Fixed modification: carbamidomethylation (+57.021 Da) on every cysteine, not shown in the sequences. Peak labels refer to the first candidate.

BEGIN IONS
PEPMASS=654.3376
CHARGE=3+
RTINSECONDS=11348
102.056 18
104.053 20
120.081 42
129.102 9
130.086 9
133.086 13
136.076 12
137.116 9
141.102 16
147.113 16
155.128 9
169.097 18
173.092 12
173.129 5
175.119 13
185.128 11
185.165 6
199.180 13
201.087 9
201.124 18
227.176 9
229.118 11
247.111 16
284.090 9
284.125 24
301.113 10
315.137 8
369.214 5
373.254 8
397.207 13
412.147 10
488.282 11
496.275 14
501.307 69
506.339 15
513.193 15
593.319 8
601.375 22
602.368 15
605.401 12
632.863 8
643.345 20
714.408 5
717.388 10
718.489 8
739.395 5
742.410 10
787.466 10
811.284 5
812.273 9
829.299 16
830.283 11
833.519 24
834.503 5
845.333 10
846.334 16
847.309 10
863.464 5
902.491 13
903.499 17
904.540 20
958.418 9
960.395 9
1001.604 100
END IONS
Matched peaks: 147.113: y1 +K, 506.339: y4 +FVL, 605.401: y5 +V, 718.489: y6 +I, 833.519: y7 +D, 904.540: y8 +A, 1001.604: y9 +P, 501.307: y9++, 847.309: b8, 960.395: b9 +I, 129.102: y1-H2O, 130.086: y1-NH3, 284.090: b3-H2O, 412.147: b4-H2O, 513.193: b5-H2O, 829.299: b8-H2O, 830.283: b8-NH3, 102.056: a1, 141.102: int(PA-CO), 169.097: int(PA), 201.124: int(N(deam)I-CO), 229.118: int(N(deam)I), 284.125: int(PAD), 301.113: int(GDQ), 397.207: int(N(deam)IPA), 496.275: int(PADIV), 643.345: int(PADIVF), 120.081: Imm-F
Sequence: EGDQTSNN(deam)IPADIVFVLK
Probability: 0.50
Other contenders: EGDQTSN(deam)NIPADIVFVLK (confidence 0.40)
Protein match: DnaJ homolog subfamily B member 1 (DNAJB1, P25685); Observed mass: 1959.991 Da

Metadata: The biological material was derived from Homo sapiens. Cleaved with trypsin. The technique used to fragment the peptides was HCD.